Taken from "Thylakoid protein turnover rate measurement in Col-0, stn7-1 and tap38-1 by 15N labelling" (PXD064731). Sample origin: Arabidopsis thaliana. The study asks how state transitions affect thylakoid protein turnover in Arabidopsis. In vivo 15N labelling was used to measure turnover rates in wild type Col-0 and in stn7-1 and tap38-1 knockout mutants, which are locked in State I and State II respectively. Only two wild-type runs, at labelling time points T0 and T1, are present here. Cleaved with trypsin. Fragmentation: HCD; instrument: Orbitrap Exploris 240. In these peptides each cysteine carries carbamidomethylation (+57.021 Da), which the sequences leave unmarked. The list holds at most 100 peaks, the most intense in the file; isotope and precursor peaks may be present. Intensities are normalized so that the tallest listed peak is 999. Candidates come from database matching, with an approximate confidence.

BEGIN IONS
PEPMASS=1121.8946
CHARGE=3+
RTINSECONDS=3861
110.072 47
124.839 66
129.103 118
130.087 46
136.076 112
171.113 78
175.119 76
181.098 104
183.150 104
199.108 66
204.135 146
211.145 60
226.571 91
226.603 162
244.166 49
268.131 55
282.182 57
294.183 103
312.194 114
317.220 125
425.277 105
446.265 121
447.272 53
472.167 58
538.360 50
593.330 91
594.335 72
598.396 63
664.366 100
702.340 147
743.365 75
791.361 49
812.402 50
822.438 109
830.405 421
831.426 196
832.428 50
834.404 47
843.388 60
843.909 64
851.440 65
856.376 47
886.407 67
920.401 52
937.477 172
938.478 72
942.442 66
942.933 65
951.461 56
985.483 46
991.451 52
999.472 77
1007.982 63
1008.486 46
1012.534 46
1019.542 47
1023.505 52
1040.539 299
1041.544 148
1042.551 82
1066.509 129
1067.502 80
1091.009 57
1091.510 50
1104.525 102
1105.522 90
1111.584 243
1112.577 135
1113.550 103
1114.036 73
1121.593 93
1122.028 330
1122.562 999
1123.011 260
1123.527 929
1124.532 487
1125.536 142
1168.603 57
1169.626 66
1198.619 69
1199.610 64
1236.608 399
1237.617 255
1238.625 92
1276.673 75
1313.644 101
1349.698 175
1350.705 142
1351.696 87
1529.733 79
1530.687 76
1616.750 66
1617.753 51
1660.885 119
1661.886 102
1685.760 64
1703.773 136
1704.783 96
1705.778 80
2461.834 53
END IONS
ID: STLREDQPIASDSESSPTLLIGEDSAAFELGK
Conf.: 99%
Close rivals: none
Modified residues: none
Precursor error: +7.6 ppm
Intensity explained: 62%
Cleavages seen: 21 of 31
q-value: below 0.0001
Peak annotations: 204.135 y(2), 317.220 y(3), 446.265 y(4), 593.330 y(5), 664.366 y(6), 822.438 y(8), 937.477 y(9), 1066.509 y(10), 1123.527 y(11), 1236.608 y(12), 1349.698 y(13), 1660.885 y(16), 702.340 b(6), 830.405 b(7), 1040.539 b(9), 1111.584 b(10), 1198.619 b(11), 1313.644 b(12), 1529.733 b(14), 1616.750 b(15), 1703.773 b(16), 951.461 b(18) 2+, 1007.982 b(19) 2+, 129.103 y(1)-H2O, 130.087 y(1)-NH3, 812.402 b(7)-H2O, 1023.505 b(9)-NH3, 1685.760 b(16)-H2O, 843.388 b(16)-H2O 2+, 942.442 b(18)-H2O 2+, 999.472 b(19)-NH3 2+, 171.113 IG internal, 181.098 PT-H2O internal, 183.150 PI-CO internal, 199.108 PT internal, 211.145 PI internal, 282.182 PIA internal, 294.183 PTL-H2O internal, 312.194 PTL internal, 425.277 PTLL internal, 538.360 PTLLI internal, 447.272 y(4) isotope, 594.335 y(5) isotope, 938.478 y(9) isotope, 1008.486 b(19) 2+ isotope, 1041.544 b(9) isotope, 1042.551 b(9) 2nd isotope, 1124.532 y(11) isotope, 1125.536 y(11) 2nd isotope, 1237.617 y(12) isotope, 1238.625 y(12) 2nd isotope, 1350.705 y(13) isotope, 1617.753 b(15) isotope, 1661.886 y(16) isotope, 1704.783 b(16) isotope, 1705.778 b(16) 2nd isotope